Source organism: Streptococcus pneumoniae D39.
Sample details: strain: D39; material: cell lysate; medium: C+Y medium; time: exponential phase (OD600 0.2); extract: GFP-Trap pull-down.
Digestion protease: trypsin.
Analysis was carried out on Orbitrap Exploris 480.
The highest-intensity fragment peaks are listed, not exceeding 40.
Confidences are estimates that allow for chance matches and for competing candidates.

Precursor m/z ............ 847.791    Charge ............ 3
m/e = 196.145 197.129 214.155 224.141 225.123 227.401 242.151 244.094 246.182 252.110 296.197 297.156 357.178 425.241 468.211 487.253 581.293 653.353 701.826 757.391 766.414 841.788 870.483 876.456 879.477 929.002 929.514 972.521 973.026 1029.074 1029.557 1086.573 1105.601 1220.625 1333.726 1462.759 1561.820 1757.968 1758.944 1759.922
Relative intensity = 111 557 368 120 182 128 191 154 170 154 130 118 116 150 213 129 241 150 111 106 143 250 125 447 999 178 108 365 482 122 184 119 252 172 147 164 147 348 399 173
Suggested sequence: QLENLSVPVVELDTKPFRDDVK - 0.99
Intensity explained: 79%
Bond coverage: 12 of 21
Organism: Streptococcus pneumoniae
Order not fixed by the main ion series: Q1-L2, E3-N4, P8-V9, T14-K15, P16-D20, V21-K22
Assigned peaks: {"879.477": "y15++", "197.129": "VP internal", "973.026": "y17++ isotope", "876.456": "y7", "214.155": "a2", "972.521": "y17++", "1757.968": "y15", "1105.601": "y9", "841.788": "p-H2O+++", "581.293": "b5-NH3", "468.211": "b4-NH3", "242.151": "b2", "225.123": "b2-NH3", "929.002": "y16++", "1220.625": "y10", "246.182": "y2", "1462.759": "y12", "244.094": "EN internal", "425.241": "PVVE internal", "653.353": "PVVELD internal", "1333.726": "y11", "1561.820": "y13", "766.414": "b7-H2O", "296.197": "VPV internal", "870.483": "y15-H2O++", "1029.074": "y18++", "224.141": "b2-H2O", "357.178": "LEN internal"}